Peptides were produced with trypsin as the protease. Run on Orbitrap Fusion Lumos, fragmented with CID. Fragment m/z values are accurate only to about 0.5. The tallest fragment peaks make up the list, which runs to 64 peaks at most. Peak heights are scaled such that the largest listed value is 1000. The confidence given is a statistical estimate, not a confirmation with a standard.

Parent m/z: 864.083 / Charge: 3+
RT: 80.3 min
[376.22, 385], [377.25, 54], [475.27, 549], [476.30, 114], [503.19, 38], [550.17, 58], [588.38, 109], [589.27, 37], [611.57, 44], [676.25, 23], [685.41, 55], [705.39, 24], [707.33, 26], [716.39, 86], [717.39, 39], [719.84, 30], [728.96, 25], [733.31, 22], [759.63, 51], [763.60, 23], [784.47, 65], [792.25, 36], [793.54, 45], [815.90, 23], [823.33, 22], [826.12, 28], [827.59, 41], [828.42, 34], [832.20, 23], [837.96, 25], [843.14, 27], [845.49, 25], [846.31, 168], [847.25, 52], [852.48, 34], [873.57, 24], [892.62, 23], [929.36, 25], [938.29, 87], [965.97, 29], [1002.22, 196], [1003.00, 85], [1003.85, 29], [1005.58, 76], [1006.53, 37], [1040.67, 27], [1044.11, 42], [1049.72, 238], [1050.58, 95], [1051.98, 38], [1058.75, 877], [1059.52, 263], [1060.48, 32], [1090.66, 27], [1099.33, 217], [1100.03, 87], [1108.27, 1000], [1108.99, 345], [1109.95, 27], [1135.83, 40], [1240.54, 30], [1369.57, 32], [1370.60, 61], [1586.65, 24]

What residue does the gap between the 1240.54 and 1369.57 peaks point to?
The residue mass of glutamate (E) is 129.04, which matches the gap of 129.03.

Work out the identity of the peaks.
376.22: y1+ +K[TMT6plex]
475.27: y2+ +V
588.38: y3+ +L
716.39: y4+ +Q
845.49: y5+ +E
1005.58: y6+ +C[Carbamidomethyl]
1240.54: b12+
1369.57: b13+ +E
685.41: b13++
728.96: b14++ +S
793.54: b15++ +E
938.29: b17++ +C[Carbamidomethyl]E
1002.22: b18++ +Q
1058.75: b19++ +L
1108.27: b20++ +V
1049.72: b19-H2O++ or b19-NH3++
1099.33: b20-H2O++ or b20-NH3++
377.25: y1+ M+1
476.30: y2+ M+1
589.27: y3+ M+1
717.39: y4+ M+1
1006.53: y6+ M+1

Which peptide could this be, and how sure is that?
ELAEAM[Oxidation]AAQHTAESEC[Carbamidomethyl]EQLVK[TMT6plex] (secure, 99%)

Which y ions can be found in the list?
y1, y2, y3, y4, y5 and y6.